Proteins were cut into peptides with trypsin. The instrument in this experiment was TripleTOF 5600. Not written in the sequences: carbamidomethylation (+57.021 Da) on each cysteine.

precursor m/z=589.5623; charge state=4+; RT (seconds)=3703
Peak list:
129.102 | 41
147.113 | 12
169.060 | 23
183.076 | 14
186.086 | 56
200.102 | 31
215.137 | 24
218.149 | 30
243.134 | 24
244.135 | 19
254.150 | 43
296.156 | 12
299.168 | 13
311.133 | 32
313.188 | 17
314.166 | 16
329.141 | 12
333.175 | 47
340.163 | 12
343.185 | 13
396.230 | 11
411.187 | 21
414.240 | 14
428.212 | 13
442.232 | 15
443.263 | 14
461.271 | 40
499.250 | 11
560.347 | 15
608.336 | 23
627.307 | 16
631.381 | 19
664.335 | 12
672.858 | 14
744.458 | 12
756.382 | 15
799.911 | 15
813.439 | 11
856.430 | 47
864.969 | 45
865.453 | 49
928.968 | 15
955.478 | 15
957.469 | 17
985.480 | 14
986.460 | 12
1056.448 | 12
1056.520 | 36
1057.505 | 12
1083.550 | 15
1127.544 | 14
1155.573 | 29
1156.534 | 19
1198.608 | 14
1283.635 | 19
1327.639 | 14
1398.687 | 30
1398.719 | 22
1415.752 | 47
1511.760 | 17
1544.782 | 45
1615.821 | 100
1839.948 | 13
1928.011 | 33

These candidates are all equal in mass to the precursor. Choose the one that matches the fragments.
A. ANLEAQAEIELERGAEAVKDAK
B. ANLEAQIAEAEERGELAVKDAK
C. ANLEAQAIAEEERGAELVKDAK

B.

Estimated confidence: confident, 99%
Peak identities: y15 = 1615.821, b2 = 186.086, y3 = 333.175, y13 = 1415.752, y14 = 1544.782, y16^2 = 864.969, y1-H2O = 129.102, y4 = 461.271, y18 = 1928.011, internal AQ = 200.102, y2 = 218.149, internal LE = 243.134, internal LE-CO = 215.137, b2-NH3 = 169.060, y11^2 = 608.336, y13-NH3 = 1398.719, b4-NH3 = 411.187, y6 = 631.381, internal AQI = 313.188, b6 = 627.307, y5 = 560.347, y15-NH3^2 = 799.911, y12^2 = 672.858, y4-H2O = 443.263, b3 = 299.168, y17-NH3 = 1839.948, b4 = 428.212, y12-NH3^2 = 664.335, y1 = 147.113, y7 = 744.458, b5 = 499.250